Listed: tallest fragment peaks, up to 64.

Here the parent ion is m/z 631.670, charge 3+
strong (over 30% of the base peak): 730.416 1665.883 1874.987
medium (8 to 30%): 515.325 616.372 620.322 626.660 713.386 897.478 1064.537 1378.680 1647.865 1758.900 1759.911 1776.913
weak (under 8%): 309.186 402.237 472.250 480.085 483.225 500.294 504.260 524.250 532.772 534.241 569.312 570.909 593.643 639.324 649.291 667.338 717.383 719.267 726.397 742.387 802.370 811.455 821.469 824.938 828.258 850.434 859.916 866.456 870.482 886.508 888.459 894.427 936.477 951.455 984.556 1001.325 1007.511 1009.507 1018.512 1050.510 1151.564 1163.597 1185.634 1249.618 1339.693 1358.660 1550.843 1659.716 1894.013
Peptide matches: {"VQDVLHSDIGVNTLLNR": 0.99}
Modified residues: none | Explained intensity: 63% | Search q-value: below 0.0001
Fragment ions: 402.237 is y3; 515.325 is y4; 616.372 is y5; 730.416 is y6; 886.508 is y8; 500.294 is y9++; 726.397 is y13++; 1550.843 is y14; 1665.883 is y15; 897.478 is y16++; 894.427 is b8; 1007.511 is b9; 504.260 is b9++; 1064.537 is b10; 532.772 is b10++; 1163.597 is b11; 639.324 is b12++; 1378.680 is b13; 713.386 is y6-NH3; 717.383 is y13-H2O++; 1647.865 is y15-H2O; 824.938 is y15-NH3++; 1776.913 is y16-NH3; 888.459 is y16-H2O++; 524.250 is b10-NH3++

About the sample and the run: In terms of species, the sample is from Periconia digitata. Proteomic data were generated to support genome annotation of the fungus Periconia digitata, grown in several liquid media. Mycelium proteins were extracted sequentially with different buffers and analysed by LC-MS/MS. Protease: trypsin. These spectra were measured on timsTOF Pro.